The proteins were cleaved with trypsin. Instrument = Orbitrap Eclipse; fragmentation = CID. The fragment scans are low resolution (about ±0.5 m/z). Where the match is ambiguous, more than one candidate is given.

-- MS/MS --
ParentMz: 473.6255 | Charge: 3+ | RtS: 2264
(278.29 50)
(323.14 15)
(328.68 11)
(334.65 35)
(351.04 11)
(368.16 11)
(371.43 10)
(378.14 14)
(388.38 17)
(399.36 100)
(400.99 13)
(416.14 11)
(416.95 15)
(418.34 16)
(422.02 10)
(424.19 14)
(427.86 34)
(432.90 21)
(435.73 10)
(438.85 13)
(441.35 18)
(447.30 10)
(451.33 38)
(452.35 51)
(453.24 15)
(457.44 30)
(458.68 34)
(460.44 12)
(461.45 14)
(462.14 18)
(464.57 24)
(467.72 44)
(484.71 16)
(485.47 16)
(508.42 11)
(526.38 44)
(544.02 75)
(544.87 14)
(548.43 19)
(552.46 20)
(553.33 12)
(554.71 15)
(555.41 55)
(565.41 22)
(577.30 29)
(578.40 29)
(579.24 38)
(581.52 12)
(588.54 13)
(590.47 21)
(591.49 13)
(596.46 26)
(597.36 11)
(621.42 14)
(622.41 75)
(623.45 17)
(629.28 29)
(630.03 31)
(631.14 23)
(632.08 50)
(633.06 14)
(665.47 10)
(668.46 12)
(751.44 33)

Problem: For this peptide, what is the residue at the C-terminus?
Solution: Lysine, i.e. K.

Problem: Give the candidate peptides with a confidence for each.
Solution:
1. (tmtpro)-LHLEGNK(tmtpro) (99%)

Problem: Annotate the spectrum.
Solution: 278.29: b2++, 334.65: y6+++ or b3++, 399.36: b4++, 418.34: b1, 427.86: b5++, 432.90: y5++, 451.33: y1, 467.72: precursor-H2O+++, 555.41: b2, 565.41: y2, 622.41: y3, 623.45: y3 13C, 668.46: b3, 751.44: y4

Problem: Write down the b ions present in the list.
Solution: b1, b2, b3, b4 and b5.

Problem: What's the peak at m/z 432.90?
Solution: m/z 432.90, ion y5++, the last 5 residues (LEGNK), charge 2+.